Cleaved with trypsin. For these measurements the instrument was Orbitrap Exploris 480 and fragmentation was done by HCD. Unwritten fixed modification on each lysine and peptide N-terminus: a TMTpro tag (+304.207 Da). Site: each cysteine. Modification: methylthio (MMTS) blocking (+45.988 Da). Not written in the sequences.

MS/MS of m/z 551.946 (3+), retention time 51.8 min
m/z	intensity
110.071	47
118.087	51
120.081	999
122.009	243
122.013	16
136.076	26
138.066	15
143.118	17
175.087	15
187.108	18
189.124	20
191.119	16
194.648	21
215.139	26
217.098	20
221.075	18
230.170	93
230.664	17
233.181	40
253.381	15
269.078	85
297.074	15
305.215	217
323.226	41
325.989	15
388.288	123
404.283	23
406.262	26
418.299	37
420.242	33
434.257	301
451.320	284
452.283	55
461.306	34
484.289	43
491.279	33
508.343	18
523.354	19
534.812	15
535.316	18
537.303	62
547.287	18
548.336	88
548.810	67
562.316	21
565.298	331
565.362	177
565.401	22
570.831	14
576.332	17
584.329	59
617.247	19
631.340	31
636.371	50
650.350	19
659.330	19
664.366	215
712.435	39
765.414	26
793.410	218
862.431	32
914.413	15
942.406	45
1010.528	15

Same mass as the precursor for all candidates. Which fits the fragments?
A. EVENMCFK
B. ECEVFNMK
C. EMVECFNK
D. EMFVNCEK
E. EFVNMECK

C, peptide EMVECFNK. b and y ions that find a matching peak: 2 for A, 2 for B, 8 for C, 3 for D and 2 for E.

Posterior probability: 99%
What each peak is: 451.320 -> y1+, 565.362 -> y2+, 712.435 -> y3+, 434.257 -> b1+, 565.298 -> b2+, 664.366 -> b3+, 793.410 -> b4+, 942.406 -> b5+, 548.336 -> y2-NH3+, 547.287 -> b2-H2O+, 406.262 -> a1+, 537.303 -> a2+, 636.371 -> a3+, 765.414 -> a4+, 914.413 -> a5+, 269.078 -> int CF-CO, 297.074 -> int CF, 120.081 -> imm F, 305.215 -> intact tag